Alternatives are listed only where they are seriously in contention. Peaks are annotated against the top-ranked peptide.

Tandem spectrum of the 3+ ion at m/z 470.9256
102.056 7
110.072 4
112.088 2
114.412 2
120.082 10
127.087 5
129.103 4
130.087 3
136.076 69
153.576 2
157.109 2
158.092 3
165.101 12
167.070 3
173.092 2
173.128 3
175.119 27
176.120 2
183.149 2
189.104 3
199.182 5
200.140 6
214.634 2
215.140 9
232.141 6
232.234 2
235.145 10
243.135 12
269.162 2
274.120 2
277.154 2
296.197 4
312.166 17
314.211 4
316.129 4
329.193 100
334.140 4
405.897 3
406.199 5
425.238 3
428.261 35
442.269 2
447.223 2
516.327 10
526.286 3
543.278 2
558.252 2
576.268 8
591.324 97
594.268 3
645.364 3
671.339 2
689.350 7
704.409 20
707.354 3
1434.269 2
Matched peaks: 175.12 (y1 +R); 232.14 (y2 +G); 329.19 (y3 +P); 165.10 (y3^2); 428.26 (y4 +V); 214.63 (y4^2); 591.32 (y5 +Y); 704.41 (y6 +L); 243.14 (b2 +LE); 406.20 (b3 +Y); 707.35 (b6 +TSL); 157.11 (y1-H2O); 158.09 (y1-NH3); 312.17 (y3-NH3); 576.27 (b5-H2O); 689.35 (b6-H2O); 215.14 (a2); 277.15 (internal LY); 102.06 (imm(E)); 112.09 (imm(R-NH3)); 136.08 (imm(Y)); 176.12 (y1+i)
Possible peptides:
1. LEYTSLLYVPGR (confidence 99%)
Elemental formula: C66H103N15O19
Calculated mass: 1409.7555 Da
Bonds covered: 8 of 11
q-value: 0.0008
Neutral mass: 1409.755 Da
Order taken from the database: L1-E2, T4-L6

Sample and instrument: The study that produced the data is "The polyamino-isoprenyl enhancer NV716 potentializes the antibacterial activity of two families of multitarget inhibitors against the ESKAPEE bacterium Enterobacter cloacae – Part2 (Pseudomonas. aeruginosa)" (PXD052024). The biological source of the sample is Pseudomonas aeruginosa BWHPSA046. Experimental condition: strain: PAO1; material: total cell lysate; extract: streptavidin enrichment of desthiobiotin-clicked proteins. The digest was prepared with trypsin. The experiment used Q Exactive Plus as its mass spectrometer. Processing: isotope clusters collapsed and converted to charge 1; other peaks left as measured.